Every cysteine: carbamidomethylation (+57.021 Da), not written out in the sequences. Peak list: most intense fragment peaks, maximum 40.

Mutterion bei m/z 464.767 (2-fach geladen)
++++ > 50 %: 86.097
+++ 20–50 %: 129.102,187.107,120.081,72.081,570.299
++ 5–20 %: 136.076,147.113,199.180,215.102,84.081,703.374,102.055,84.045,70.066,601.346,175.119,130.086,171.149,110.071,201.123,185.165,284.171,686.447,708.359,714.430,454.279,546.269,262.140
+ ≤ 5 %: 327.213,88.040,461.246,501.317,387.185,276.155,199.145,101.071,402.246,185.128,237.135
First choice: DVLFGIHK
ID confidence: very strong
Modified residues: none
Share of listed intensity explained: 62%
Backbone bonds with an ion: 5 of 7
Protein: Protein kinase C and casein kinase substrate in neurons protein 2 (100121912, A0A7M7TCW3)
Residues: 275-282
Species: Nasonia vitripennis
Matched peaks:
72.081: imm(V)
84.081: imm(K-NH3)
86.097: imm(L/I)
88.040: a1
110.071: imm(H)
120.081: imm(F)
129.102: y1-H2O
130.086: y1-NH3
147.113: y1
187.107: a2
215.102: b2
284.171: y2
454.279: y4
601.346: y5
714.430: y6

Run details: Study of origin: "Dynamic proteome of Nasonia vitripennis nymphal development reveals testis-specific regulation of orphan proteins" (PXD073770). Origin (species): Nasonia vitripennis. Digested with trypsin. Instrument: Q Exactive HF.